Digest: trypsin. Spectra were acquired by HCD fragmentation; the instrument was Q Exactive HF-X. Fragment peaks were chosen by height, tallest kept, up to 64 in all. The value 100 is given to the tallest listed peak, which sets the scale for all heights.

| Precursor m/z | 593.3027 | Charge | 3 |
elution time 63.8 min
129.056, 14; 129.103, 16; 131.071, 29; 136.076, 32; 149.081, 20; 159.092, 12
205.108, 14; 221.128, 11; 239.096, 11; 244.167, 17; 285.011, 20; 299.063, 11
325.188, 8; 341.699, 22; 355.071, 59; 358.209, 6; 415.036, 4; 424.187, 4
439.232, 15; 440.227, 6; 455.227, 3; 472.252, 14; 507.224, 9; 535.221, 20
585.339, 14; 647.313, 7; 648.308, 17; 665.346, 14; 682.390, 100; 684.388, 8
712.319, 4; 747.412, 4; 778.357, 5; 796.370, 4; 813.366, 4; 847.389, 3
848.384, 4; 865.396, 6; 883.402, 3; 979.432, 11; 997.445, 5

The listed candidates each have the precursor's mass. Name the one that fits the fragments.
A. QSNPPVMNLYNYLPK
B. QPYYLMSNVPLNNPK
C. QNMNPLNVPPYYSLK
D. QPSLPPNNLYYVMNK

Answer: B

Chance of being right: 99%
Matched peaks: 682.390 -> y6+; 136.076 -> imm Y; 341.699 -> y6++; 535.221 -> b4-NH3+; 244.167 -> y2+; 648.308 -> b5-NH3+; 129.103 -> y1-H2O+; 439.232 -> int. PLNN; 472.252 -> y4+; 585.339 -> y5+; 979.432 -> b8-H2O+; 325.188 -> int. PLN; 647.313 -> b5-H2O+; 865.396 -> b7-H2O+; 358.209 -> y3+; 778.357 -> b6-H2O+; 997.445 -> b8+; 796.370 -> b6+; 424.187 -> int. PYY; 455.227 -> y4-NH3+; 883.402 -> b7+